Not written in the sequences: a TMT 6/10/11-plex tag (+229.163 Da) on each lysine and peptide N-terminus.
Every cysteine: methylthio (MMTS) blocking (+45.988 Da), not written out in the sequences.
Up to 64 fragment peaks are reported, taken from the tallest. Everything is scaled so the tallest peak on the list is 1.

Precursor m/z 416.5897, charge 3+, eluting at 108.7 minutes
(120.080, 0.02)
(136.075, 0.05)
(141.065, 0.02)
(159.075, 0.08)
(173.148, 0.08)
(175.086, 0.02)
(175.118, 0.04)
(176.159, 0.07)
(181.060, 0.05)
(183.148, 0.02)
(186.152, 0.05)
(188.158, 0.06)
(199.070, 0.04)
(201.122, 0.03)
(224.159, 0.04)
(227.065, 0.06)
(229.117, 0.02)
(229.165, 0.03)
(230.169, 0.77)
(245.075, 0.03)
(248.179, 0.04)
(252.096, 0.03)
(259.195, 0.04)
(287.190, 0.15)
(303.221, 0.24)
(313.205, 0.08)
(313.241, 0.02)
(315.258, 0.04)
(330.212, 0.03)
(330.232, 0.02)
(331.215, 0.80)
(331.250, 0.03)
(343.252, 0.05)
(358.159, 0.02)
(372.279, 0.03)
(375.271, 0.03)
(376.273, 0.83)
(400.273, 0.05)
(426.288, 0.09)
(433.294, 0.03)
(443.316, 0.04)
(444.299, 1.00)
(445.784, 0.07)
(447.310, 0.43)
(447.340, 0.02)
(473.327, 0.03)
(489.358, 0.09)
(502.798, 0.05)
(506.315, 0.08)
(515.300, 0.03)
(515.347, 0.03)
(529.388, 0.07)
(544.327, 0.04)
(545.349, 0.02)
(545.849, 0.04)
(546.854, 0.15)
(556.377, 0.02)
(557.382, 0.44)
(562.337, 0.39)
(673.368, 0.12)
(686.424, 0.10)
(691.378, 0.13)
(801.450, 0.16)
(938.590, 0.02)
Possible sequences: {"TIIEDAK": "99%"}
Modified residues: only the fixed ones
Precursor error: -5.3 ppm
Residues the ladder does not order: none
Annotation:
| m/z | ion |
|---|---|
| 224.159 | y2++ |
| 227.065 | internal ED-H2O |
| 230.169 | cleaved tag |
| 245.075 | internal ED |
| 303.221 | a1 |
| 331.215 | b1 |
| 358.159 | internal IED |
| 376.273 | y1 |
| 426.288 | b2-H2O |
| 444.299 | b2 |
| 447.310 | y2 |
| 529.388 | a3 |
| 544.327 | y3-H2O |
| 557.382 | b3 |
| 562.337 | y3 |
| 673.368 | y4-H2O |
| 686.424 | b4 |
| 691.378 | y4 |
| 801.450 | b5 |

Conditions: The study's record names Mus musculus and Rattus norvegicus. Proteins were subjected to digestion with trypsin. The experiment used Q Exactive HF as its mass spectrometer.